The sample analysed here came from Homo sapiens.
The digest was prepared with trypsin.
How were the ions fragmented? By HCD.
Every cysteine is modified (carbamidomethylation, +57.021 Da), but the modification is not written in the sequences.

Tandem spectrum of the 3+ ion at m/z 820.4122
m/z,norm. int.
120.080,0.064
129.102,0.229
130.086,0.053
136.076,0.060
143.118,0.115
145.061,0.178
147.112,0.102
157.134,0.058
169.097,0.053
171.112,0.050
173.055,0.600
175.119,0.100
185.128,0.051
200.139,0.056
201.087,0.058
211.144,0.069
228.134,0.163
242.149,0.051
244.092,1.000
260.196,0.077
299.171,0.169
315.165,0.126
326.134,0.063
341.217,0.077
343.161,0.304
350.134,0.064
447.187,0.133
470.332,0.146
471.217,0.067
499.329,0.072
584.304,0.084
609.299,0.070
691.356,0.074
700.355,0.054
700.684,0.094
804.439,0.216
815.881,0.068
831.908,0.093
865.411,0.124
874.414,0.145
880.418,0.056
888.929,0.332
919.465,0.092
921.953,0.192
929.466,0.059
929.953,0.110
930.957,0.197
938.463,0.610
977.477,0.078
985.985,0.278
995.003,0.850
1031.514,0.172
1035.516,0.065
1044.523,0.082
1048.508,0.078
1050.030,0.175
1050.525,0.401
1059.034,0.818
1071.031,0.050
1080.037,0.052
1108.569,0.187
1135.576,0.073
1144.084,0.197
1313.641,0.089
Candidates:
1. [+43.0058]-EAVQLVNTREEVEDLCRLDK: 99%
Monoisotopic mass: 2458.2122 Da
Protein match: Delta-1-pyrroline-5-carboxylate synthase (ALDH18A1, P54886)
Species: Homo sapiens
Order not fixed by the main ion series: T8-V12, C16-D19
Interpreted peaks:
- y_1, 147.112
- y_5, 691.356
- y_6, 804.439
- y_7, 919.465
- y_8, 1048.508
- y_13++, 831.908
- y_14++, 888.929
- y_15++, 938.463
- y_16++, 995.003
- y_17++, 1059.034
- y_18++, 1108.569
- y_19++, 1144.084
- b_1, 173.055
- b_2, 244.092
- b_3, 343.161
- b_4, 471.217
- b_5, 584.304
- y_1-H2O, 129.102
- y_1-NH3, 130.086
- y_14-NH3++, 880.418
- y_15-H2O++, 929.466
- y_15-NH3++, 929.953
- y_17-H2O++, 1050.030
- y_17-NH3++, 1050.525
- y_19-NH3++, 1135.576
- a_1, 145.061
- a_3, 315.165
- internal-AV-CO, 143.118
- internal-AV, 171.112
- internal-VQ-CO, 200.139
- internal-VQ, 228.134
- internal-QL, 242.149
- internal-AVQ, 299.171
- internal-VQL, 341.217